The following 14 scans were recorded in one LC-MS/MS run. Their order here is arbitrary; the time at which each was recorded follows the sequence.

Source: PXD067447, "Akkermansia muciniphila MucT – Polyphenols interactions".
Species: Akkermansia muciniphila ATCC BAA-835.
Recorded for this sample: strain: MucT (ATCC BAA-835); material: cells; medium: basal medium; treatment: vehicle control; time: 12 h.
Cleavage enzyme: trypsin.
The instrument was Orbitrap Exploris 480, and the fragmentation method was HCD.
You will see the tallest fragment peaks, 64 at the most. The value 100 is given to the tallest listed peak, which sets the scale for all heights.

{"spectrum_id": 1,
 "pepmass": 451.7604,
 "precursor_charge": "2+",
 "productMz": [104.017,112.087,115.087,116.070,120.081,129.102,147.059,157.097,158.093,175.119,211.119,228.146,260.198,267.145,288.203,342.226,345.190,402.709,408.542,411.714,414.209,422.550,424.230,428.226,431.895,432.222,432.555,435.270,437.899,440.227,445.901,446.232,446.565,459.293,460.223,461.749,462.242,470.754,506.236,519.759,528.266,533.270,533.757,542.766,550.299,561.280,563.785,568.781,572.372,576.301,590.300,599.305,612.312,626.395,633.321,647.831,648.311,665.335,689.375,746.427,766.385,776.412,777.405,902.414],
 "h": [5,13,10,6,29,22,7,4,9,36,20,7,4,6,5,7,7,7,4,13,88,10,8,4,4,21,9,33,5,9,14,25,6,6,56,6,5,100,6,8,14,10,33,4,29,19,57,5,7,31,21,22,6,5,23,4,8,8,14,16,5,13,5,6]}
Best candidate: VGDPVFLR
Probability: 90%
Labelled peaks: 175.119 y1 +R; 288.203 y2 +L; 435.270 y3 +F; 157.097 b2 +VG; 158.093 y1-NH3; 129.102 a2; 112.087 immonium R-NH3; 120.081 immonium F
Likely co-fragmented peptide: ARADFSRDFLR, charge 3, m/z 451.91; its peaks: 228.146 b2; 414.209 b4; 550.299 y4; 561.280 b5; 648.311 b6
Eluted at 22.5 min

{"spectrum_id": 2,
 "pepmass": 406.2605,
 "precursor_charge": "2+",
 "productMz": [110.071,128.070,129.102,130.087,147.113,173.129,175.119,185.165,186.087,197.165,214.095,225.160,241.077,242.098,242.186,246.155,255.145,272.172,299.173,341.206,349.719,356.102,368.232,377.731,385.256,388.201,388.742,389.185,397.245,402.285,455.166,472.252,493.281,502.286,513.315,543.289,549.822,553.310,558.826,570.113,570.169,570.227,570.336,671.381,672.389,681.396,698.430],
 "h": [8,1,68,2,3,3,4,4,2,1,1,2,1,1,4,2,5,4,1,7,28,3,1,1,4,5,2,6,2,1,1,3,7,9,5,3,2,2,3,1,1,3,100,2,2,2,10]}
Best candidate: LKGQLPR
Probability: 99%
Labelled peaks: 175.119 y1 +R; 272.172 y2 +P; 385.256 y3 +L; 513.315 y4 +Q; 570.336 y5 +G; 698.430 y6 +K; 349.719 y6++; 242.186 b2 +LK; 255.145 y2-NH3; 368.232 y3-NH3; 553.310 y5-NH3; 341.206 y6-NH3++; 225.160 b2-NH3; 186.087 internal GQ; 299.173 internal GQL
Likely co-fragmented peptide: HCDVNIEHKAPEAR, charge 4, m/z 405.45; its peaks: 241.077 b2; 246.155 y2; 356.102 b3; 472.252 y4; 543.289 y5; 671.381 y6
Eluted at 9.2 min

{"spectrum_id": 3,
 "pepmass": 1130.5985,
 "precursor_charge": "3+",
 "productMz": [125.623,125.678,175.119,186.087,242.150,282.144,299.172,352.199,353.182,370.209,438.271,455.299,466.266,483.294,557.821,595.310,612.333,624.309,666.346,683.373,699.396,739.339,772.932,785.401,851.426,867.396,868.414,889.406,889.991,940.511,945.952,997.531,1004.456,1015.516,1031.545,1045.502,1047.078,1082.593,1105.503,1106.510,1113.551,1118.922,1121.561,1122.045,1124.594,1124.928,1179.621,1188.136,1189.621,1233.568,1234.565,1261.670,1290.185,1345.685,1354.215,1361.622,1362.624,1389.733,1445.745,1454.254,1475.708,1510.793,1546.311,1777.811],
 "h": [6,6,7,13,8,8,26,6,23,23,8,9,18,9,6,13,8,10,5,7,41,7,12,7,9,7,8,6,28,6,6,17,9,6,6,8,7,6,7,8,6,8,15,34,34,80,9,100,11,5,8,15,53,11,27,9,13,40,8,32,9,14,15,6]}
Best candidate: QGIALEAQGFPNAVNTPHFPSVILRPGQSSTR
Probability: 99%
Labelled peaks: 175.119 y1 +R; 557.821 y10++; 699.396 y13++ +PSV; 772.932 y14++ +F; 889.991 y16++ +PH; 940.511 y17++ +T; 997.531 y18++ +N; 1047.078 y19++ +V; 1082.593 y20++ +A; 1188.136 y22++ +PN; 1261.670 y23++ +F; 1290.185 y24++ +G; 1354.215 y25++ +Q; 1389.733 y26++ +A; 1454.254 y27++ +E; 1546.311 y29++ +AL; 186.087 b2 +QG; 299.172 b3 +I; 370.209 b4 +A; 483.294 b5 +L; 612.333 b6 +E; 683.373 b7 +A; 1015.516 b10 +QGF; 1179.621 y22-NH3++; 1345.685 y25-NH3++; 1445.745 y27-NH3++; 282.144 b3-NH3; 352.199 b4-H2O; 353.182 b4-NH3; 466.266 b5-NH3; 595.310 b6-NH3; 666.346 b7-NH3; 851.426 b9-NH3; 455.299 a5; 1124.594 prec-H2O+++; 1124.928 prec-NH3+++
Likely co-fragmented peptide: GLAQLCAQIQQTHQDASGSFR, charge 2, m/z 1130.05; its peaks: 242.150 b3; 624.309 y6; 739.339 y7; 785.401 b8; 867.396 y8; 1004.456 y9; 1105.503 y10; 1233.568 y11; 1361.622 y12
Eluted at 35.0 min

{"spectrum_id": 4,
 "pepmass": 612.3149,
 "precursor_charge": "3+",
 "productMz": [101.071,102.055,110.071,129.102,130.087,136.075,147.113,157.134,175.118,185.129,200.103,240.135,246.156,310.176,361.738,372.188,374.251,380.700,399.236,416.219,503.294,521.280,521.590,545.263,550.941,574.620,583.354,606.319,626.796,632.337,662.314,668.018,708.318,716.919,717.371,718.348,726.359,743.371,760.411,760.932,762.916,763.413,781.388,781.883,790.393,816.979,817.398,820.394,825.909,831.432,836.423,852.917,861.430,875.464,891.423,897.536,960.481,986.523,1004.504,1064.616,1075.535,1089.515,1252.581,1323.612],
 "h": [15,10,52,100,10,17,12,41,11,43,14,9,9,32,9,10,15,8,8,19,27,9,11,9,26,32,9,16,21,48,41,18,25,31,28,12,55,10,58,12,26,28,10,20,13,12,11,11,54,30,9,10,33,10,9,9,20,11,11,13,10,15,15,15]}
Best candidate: LAAQKAYEEAQEEKAR
Probability: 99%
Labelled peaks: 175.118 y1 +R; 246.156 y2 +A; 374.251 y3 +K; 503.294 y4 +E; 632.337 y5 +E; 380.700 y6++ +Q; 831.432 y7 +A; 416.219 y7++; 960.481 y8 +E; 1089.515 y9 +E; 545.263 y9++; 1252.581 y10 +Y; 626.796 y10++; 1323.612 y11 +A; 662.314 y11++; 726.359 y12++ +K; 790.393 y13++ +Q; 825.909 y14++ +A; 550.941 y14+++; 861.430 y15++ +A; 574.620 y15+++; 185.129 b2 +LA; 583.354 b6; 875.464 b8 +YE; 1004.504 b9 +E; 1075.535 b10 +A; 743.371 y6-NH3; 372.188 y6-NH3++; 781.388 y13-H2O++; 781.883 y13-NH3++; 817.398 y14-NH3++; 852.917 y15-NH3++; 157.134 a2; 200.103 internal AQ; 399.236 internal AAQK; 101.071 immonium Q; 102.055 immonium E; 136.075 immonium Y
Eluted at 14.9 min

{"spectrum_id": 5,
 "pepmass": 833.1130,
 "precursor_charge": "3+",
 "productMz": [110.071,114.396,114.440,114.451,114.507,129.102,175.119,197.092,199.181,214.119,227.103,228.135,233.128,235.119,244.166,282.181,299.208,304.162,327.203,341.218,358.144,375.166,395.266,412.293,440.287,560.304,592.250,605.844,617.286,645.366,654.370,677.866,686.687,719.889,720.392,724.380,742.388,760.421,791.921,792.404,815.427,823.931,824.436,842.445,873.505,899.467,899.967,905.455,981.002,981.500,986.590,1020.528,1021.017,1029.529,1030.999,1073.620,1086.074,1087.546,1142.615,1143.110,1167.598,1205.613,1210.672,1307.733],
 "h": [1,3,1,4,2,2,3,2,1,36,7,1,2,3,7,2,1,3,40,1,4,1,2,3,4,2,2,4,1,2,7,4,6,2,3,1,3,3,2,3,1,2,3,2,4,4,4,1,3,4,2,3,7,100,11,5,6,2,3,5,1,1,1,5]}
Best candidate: VNLIPYNTVEGLPWKRPSEER
Probability: 99%
Labelled peaks: 175.119 y1 +R; 304.162 y2 +E; 617.286 y5 +PSE; 677.866 y11++; 742.388 y12++ +E; 791.921 y13++ +V; 842.445 y14++ +T; 899.467 y15++ +N; 981.002 y16++ +Y; 1029.529 y17++ +P; 1086.074 y18++ +I; 724.380 y18+++; 1142.615 y19++ +L; 214.119 b2 +VN; 327.203 b3 +L; 440.287 b4 +I; 1167.598 y9-NH3; 1020.528 y17-H2O++; 1021.017 y17-NH3++; 197.092 b2-NH3; 299.208 a3; 412.293 a4; 228.135 internal NL; 341.218 internal NLI; 375.166 internal PYN; 899.967 y15++ M+1; 981.500 y16++ M+1; 1143.110 y19++ M+1
Eluted at 33.1 min

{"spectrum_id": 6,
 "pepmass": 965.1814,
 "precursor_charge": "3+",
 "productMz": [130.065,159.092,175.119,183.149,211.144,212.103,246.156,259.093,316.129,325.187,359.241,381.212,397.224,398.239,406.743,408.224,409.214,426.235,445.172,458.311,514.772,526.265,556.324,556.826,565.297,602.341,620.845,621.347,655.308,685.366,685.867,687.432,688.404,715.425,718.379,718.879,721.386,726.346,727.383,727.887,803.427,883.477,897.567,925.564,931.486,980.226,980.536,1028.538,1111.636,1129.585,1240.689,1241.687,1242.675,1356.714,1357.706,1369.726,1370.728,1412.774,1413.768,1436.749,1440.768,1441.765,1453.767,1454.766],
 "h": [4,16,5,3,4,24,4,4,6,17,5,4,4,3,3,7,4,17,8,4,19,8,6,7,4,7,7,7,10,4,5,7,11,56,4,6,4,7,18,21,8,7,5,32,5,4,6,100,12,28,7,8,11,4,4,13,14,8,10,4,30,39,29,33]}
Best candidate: RFGQLLPIWEEAPNLTPQDTEVLAR
Probability: 99%
Labelled peaks: 175.119 y1 +R; 246.156 y2 +A; 359.241 y3 +L; 458.311 y4 +V; 688.404 y6 +TE; 803.427 y7 +D; 931.486 y8 +Q; 1028.538 y9 +P; 514.772 y9++; 1129.585 y10 +T; 565.297 y10++; 1242.675 y11 +L; 1356.714 y12 +N; 1453.767 y13 +P; 727.383 y13++; 602.341 b5; 715.425 b6 +L; 406.743 b7++ +P; 925.564 b8 +I; 1111.636 b9 +W; 556.324 b9++; 1240.689 b10 +E; 620.845 b10++; 1369.726 b11 +E; 685.366 b11++; 1440.768 b12 +A; 1436.749 y13-NH3; 718.379 y13-H2O++; 718.879 y13-NH3++; 687.432 a6; 897.567 a8; 1412.774 a12; 183.149 internal LP-CO; 211.144 internal LP; 212.103 internal PN; 259.093 internal EE; 316.129 internal WE; 325.187 internal PNL; 397.224 internal PIW; 426.235 internal PNLT; 445.172 internal WEE; 526.265 internal PIWE; 655.308 internal PIWEE; 726.346 internal PIWEEA; 159.092 immonium W; 556.826 b9++ M+1; 621.347 b10++ M+1; 685.867 b11++ M+1; 727.887 y13++ M+1; 1241.687 b10 M+1; 1370.728 b11 M+1; 1413.768 a12 M+1; 1441.765 b12 M+1; 1454.766 y13 M+1
Eluted at 43.8 min

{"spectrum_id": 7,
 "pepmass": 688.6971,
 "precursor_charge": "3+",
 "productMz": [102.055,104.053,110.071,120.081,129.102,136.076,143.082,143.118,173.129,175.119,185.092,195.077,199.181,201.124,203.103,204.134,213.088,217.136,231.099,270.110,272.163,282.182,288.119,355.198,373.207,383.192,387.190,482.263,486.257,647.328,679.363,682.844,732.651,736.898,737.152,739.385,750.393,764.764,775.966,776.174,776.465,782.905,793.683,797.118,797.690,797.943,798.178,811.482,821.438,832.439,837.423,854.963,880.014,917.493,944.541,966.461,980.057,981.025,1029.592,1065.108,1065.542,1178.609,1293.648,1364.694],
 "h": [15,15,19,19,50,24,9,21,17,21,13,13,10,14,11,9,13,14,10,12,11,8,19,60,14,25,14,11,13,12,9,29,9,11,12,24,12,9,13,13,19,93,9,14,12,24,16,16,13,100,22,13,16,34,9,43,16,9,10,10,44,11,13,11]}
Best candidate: ETGIVSLADIVESATRSMGK
Probability: 99%
Labelled peaks: 204.134 y2 +GK; 679.363 y6; 750.393 y7 +A; 837.423 y8 +S; 966.461 y9 +E; 1065.542 y10 +V; 1178.609 y11 +I; 1293.648 y12 +D; 647.328 y12++; 1364.694 y13 +A; 682.844 y13++; 739.385 y14++ +L; 782.905 y15++ +S; 832.439 y16++ +V; 917.493 y18++ +GI; 231.099 b2 +ET; 288.119 b3 +G; 129.102 y1-H2O; 213.088 b2-H2O; 270.110 b3-H2O; 383.192 b4-H2O; 482.263 b5-H2O; 102.055 a1; 203.103 a2; 173.129 internal SL-CO; 201.124 internal SL; 272.163 internal TGI; 387.190 internal SLAD; 104.053 immonium M
Eluted at 51.2 min

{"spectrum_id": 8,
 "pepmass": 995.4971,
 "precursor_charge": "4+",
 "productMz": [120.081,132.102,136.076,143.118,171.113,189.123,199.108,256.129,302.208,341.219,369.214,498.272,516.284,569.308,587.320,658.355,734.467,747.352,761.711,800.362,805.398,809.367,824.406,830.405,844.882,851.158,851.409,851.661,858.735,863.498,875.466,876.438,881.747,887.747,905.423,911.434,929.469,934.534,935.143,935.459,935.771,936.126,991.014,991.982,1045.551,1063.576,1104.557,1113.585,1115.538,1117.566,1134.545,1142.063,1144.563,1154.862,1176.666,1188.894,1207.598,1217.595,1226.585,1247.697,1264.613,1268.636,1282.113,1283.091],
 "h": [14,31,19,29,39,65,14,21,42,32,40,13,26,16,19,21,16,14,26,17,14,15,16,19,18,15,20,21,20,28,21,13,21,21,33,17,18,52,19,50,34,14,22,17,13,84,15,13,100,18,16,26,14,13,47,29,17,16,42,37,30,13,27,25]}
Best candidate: TPGLFAAGDVADPHYRQAISSAGMGCSAAIEAERYLLGL
Probability: 99%
Labelled peaks: 132.102 y1 +L; 189.123 y2 +G; 302.208 y3 +L; 734.467 y6 +RYL; 863.498 y7 +E; 934.534 y8 +A; 1063.576 y9 +E; 1176.666 y10 +I; 1247.697 y11 +A; 199.108 b2 +TP; 256.129 b3 +G; 369.214 b4 +L; 516.284 b5 +F; 587.320 b6 +A; 658.355 b7 +A; 830.405 b9 +GD; 929.469 b10 +V; 1115.538 b12 +AD; 991.014 b19++; 1142.063 b23++; 761.711 b23+++; 1207.598 b24++ +M; 805.398 b24+++; 824.406 b25+++ +G; 858.735 b26+++ +C; 887.747 b27+++ +S; 911.434 b28+++ +A; 1134.545 b34+++; 1188.894 b35+++ +Y; 1226.585 b36+++ +L; 498.272 b5-H2O; 569.308 b6-H2O; 1104.557 b22-H2O++; 171.113 a2; 341.219 a4; 120.081 immonium F; 136.076 immonium Y
Eluted at 53.6 min

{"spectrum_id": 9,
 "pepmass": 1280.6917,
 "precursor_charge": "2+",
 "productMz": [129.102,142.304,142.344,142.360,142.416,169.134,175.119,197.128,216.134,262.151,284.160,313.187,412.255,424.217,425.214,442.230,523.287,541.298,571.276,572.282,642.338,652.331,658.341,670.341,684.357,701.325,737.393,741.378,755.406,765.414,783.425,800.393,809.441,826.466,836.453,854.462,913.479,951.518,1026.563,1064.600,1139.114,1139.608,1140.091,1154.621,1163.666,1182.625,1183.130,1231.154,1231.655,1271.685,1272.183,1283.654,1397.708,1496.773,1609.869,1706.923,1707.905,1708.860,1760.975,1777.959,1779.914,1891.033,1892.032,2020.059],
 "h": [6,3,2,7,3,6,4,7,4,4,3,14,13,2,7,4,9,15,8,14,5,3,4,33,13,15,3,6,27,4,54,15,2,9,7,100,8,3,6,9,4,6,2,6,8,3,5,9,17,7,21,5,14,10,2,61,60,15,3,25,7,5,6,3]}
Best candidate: VPSKEEIAPIVNEQLIVEFYSR
Probability: 99%
Labelled peaks: 175.119 y1 +R; 262.151 y2 +S; 425.214 y3 +Y; 572.282 y4 +F; 701.325 y5 +E; 800.393 y6 +V; 913.479 y7 +I; 1026.563 y8 +L; 1154.621 y9 +Q; 1283.654 y10 +E; 1397.708 y11 +N; 1496.773 y12 +V; 1609.869 y13 +I; 1706.923 y14 +P; 1777.959 y15 +A; 1891.033 y16 +I; 2020.059 y17 +E; 1139.114 y19++ +KE; 1182.625 y20++ +S; 1231.154 y21++ +P; 197.128 b2 +VP; 284.160 b3 +S; 412.255 b4 +K; 541.298 b5 +E; 670.341 b6 +E; 783.425 b7 +I; 854.462 b8 +A; 951.518 b9 +P; 1064.600 b10 +I; 1163.666 b11 +V; 1760.975 b16; 523.287 b5-H2O; 652.331 b6-H2O; 765.414 b7-H2O; 836.453 b8-H2O; 169.134 a2; 826.466 a8; 1271.685 prec-H2O++; 1272.183 prec-NH3++; 216.134 internal SK; 313.187 internal PSK; 442.230 internal PSKE; 571.276 internal PSKEE; 684.357 internal PSKEEI; 1139.608 y19++ M+1; 1183.130 y20++ M+1; 1231.655 y21++ M+1; 1892.032 y16 M+1
Eluted at 43.5 min

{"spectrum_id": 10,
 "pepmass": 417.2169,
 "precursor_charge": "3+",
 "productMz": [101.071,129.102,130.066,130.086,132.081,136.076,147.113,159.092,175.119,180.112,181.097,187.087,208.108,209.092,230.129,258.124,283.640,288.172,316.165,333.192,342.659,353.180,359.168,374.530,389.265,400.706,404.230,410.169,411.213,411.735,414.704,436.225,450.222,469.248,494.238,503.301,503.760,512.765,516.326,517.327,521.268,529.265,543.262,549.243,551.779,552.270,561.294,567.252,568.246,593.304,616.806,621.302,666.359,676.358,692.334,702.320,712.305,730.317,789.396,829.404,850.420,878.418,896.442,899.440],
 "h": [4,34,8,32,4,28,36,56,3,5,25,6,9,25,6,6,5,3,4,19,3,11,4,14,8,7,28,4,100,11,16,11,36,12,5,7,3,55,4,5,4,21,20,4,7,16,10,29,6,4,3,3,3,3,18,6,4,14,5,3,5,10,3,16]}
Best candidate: QPSDRYVAWK
Probability: 99%
Labelled peaks: 147.113 y1 +K; 333.192 y2 +W; 404.230 y3 +A; 503.301 y4 +V; 666.359 y5 +Y; 411.735 y6++ +R; 469.248 y7++ +D; 512.765 y8++ +S; 561.294 y9++ +P; 374.530 y9+++; 552.270 b9++; 129.102 y1-H2O; 130.086 y1-NH3; 316.165 y2-NH3; 503.760 y8-H2O++; 208.108 b2-H2O; 209.092 b2-NH3; 410.169 b4-H2O; 567.252 b5-NH3; 283.640 b5-H2O++; 730.317 b6-NH3; 414.704 b7-H2O++; 899.440 b8-H2O; 450.222 b8-H2O++; 543.262 b9-H2O++; 101.071 a1; 411.213 prec-H2O+++; 230.129 internal AW-CO; 258.124 internal AW; 359.168 internal SDR; 136.076 immonium Y; 159.092 immonium W
Eluted at 18.4 min

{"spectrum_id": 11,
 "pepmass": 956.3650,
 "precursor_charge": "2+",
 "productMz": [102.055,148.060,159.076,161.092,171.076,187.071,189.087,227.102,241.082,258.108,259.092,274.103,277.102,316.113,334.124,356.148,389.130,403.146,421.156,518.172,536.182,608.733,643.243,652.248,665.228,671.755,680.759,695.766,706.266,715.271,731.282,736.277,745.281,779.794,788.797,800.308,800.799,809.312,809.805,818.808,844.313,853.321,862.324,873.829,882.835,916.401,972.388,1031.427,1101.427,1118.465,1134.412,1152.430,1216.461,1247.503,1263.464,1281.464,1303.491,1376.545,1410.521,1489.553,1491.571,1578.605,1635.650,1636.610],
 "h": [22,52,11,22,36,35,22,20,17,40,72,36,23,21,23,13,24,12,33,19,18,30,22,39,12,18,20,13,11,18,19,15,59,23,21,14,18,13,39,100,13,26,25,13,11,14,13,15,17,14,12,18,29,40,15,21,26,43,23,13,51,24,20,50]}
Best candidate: TSSPEEERDSEEDSGEE
Probability: 99%
Labelled peaks: 148.060 y1 +E; 277.102 y2 +E; 334.124 y3 +G; 421.156 y4 +S; 536.182 y5 +D; 665.228 y6 +E; 1152.430 y10; 1281.464 y11 +E; 1410.521 y12 +E; 1636.610 y14 +PE; 818.808 y14++; 862.324 y15++ +S; 189.087 b2 +TS; 916.401 b8; 1031.427 b9 +D; 1118.465 b10 +S; 1247.503 b11 +E; 1376.545 b12 +E; 1491.571 b13 +D; 1578.605 b14 +S; 882.835 b16++ +GE; 259.092 y2-H2O; 316.113 y3-H2O; 403.146 y4-H2O; 518.172 y5-H2O; 1134.412 y10-H2O; 1263.464 y11-H2O; 853.321 y15-H2O++; 171.076 b2-H2O; 258.108 b3-H2O; 1101.427 b10-NH3; 809.312 b15-H2O++; 809.805 b15-NH3++; 873.829 b16-H2O++; 161.092 a2; 159.076 internal GE-CO; 187.071 internal GE; 227.102 internal PE; 274.103 internal SGE; 356.148 internal PEE; 389.130 internal EDSG; 102.055 immonium E
Eluted at 9.3 min

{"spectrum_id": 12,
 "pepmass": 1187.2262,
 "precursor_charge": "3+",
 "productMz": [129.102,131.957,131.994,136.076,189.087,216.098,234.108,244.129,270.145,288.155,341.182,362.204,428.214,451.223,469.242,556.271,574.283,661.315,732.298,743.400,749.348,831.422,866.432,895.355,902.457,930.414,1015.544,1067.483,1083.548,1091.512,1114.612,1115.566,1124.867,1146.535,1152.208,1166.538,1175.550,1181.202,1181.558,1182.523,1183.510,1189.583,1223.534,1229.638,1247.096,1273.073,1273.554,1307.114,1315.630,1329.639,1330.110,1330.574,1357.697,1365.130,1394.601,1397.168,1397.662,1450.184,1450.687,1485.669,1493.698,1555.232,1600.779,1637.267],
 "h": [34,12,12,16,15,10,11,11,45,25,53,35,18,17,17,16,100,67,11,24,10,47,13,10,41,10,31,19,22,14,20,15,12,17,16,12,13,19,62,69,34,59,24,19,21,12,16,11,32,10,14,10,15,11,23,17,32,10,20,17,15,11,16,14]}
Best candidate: TSVYSTQYHDPDTGYIMDKQDVLAGLSPDKQS
Probability: 99%
Labelled peaks: 234.108 y2 +QS; 362.204 y3 +K; 574.283 y5 +PD; 661.315 y6 +S; 831.422 y8 +GL; 902.457 y9 +A; 1015.544 y10 +L; 1114.612 y11 +V; 1229.638 y12 +D; 1357.697 y13 +Q; 743.400 y14++ +K; 866.432 y16++ +MD; 1083.548 y20++; 1189.583 y22++ +PD; 1247.096 y23++ +D; 1315.630 y24++ +H; 1397.168 y25++ +Y; 1555.232 y28++ +STQ; 1091.512 y29+++ +Y; 189.087 b2 +TS; 288.155 b3 +V; 451.223 b4 +Y; 930.414 b8; 1067.483 b9 +H; 1182.523 b10 +D; 1394.601 b12 +PD; 1223.534 b21++; 1273.073 b22++ +V; 1365.130 b24++ +LA; 1450.184 b26++ +GL; 1493.698 b27++ +S; 216.098 y2-H2O; 556.271 y5-H2O; 1307.114 y24-NH3++; 270.145 b3-H2O; 749.348 b7-H2O; 1181.558 prec-NH3+++; 244.129 internal DK; 341.182 internal PDK; 428.214 internal SPDK; 469.242 internal PDKQ; 136.076 immonium Y; 1397.662 y25++ M+1; 1450.687 b26++ M+1
Eluted at 31.2 min

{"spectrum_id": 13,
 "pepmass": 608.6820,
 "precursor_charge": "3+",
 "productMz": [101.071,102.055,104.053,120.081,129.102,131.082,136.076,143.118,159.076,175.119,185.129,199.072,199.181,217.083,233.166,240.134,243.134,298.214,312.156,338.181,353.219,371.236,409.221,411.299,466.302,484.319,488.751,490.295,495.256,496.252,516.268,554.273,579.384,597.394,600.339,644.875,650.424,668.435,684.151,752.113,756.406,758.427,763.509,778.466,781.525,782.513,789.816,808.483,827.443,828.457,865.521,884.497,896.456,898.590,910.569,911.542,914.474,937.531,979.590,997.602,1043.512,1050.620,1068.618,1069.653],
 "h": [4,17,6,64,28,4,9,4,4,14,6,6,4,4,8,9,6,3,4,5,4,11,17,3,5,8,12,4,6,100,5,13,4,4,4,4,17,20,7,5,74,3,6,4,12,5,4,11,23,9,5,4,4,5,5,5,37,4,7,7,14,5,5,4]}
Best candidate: EKILLALESAFLSAYR
Probability: 99%
Labelled peaks: 175.119 y1 +R; 338.181 y2 +Y; 409.221 y3 +A; 496.252 y4 +S; 756.406 y6 +FL; 827.443 y7 +A; 914.474 y8 +S; 1043.512 y9 +E; 371.236 b3 +EKI; 484.319 b4 +L; 597.394 b5 +L; 668.435 b6 +A; 781.525 b7 +L; 910.569 b8 +E; 997.602 b9 +S; 1068.618 b10 +A; 896.456 y8-H2O; 240.134 b2-H2O; 353.219 b3-H2O; 466.302 b4-H2O; 579.384 b5-H2O; 650.424 b6-H2O; 763.509 b7-H2O; 979.590 b9-H2O; 490.295 b9-H2O++; 1050.620 b10-H2O; 102.055 a1; 131.082 internal SA-CO; 159.076 internal SA; 185.129 internal LA; 199.072 internal ES-H2O; 217.083 internal ES; 243.134 internal LE; 298.214 internal LLA; 411.299 internal ILLA; 120.081 immonium F; 136.076 immonium Y
Eluted at 53.9 min

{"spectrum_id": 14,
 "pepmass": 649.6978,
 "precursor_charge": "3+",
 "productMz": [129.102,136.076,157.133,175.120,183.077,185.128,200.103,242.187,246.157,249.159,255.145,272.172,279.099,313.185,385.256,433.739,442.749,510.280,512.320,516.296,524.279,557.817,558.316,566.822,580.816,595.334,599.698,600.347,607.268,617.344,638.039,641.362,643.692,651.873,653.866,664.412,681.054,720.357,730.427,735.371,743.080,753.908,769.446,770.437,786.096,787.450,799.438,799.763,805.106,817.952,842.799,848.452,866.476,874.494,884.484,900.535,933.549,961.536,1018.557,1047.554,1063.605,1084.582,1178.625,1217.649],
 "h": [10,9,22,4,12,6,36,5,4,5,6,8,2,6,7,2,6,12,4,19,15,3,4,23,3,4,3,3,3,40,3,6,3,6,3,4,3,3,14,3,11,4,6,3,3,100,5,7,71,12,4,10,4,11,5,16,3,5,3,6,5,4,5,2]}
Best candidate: AQLKAEKDYIGLTMLPR
Probability: 99%
Labelled peaks: 175.120 y1 +R; 272.172 y2 +P; 385.256 y3 +L; 516.296 y4 +M; 617.344 y5 +T; 730.427 y6 +L; 787.450 y7 +G; 900.535 y8 +I; 1063.605 y9 +Y; 1178.625 y10 +D; 653.866 y11++ +K; 753.908 y13++ +AE; 817.952 y14++ +K; 874.494 y15++ +L; 200.103 b2 +AQ; 313.185 b3 +L; 512.320 b5 +KA; 641.362 b6 +E; 884.484 b8 +KD; 442.749 b8++; 1047.554 b9 +Y; 524.279 b9++; 580.816 b10++ +I; 1217.649 b11 +G; 255.145 y2-NH3; 183.077 b2-NH3; 866.476 b8-H2O; 433.739 b8-H2O++; 643.692 prec-H2O+++; 242.187 internal LK; 279.099 internal DY; 136.076 immonium Y
Eluted at 29.0 min